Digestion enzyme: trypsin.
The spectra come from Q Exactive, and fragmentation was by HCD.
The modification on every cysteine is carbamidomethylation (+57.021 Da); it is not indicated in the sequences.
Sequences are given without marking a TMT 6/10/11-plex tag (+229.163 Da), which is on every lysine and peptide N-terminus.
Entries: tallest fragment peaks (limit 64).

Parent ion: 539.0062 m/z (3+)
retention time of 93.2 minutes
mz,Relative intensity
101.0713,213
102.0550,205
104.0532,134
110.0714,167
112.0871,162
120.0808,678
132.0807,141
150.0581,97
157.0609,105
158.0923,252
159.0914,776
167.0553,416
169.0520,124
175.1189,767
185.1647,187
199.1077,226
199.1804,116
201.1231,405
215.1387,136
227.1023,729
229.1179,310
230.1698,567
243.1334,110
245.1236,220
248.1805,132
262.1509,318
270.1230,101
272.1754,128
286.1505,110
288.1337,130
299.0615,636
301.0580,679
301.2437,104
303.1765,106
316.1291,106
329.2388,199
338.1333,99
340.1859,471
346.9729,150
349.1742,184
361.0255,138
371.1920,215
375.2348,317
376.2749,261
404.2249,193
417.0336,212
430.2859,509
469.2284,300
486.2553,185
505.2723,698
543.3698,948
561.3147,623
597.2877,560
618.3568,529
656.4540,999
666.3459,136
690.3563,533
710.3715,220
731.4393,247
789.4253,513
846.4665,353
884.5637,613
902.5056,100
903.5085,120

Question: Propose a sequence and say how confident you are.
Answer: VTLLIDLLTTQR
How sure: high

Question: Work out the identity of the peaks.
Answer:
101.0713  Imm-Q
112.0871  Imm-R-NH3
158.0923  y1-NH3
175.1189  y1
230.1698  intact tag
286.1505  y2-NH3
301.2437  a1
303.1765  y2
329.2388  b1
404.2249  y3
430.2859  b2
505.2723  y4
543.3698  b3
618.3568  y5
656.4540  b4
731.4393  y6
846.4665  y7
884.5637  b6

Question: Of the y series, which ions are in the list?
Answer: y1, y2, y3, y4, y5, y6 and y7.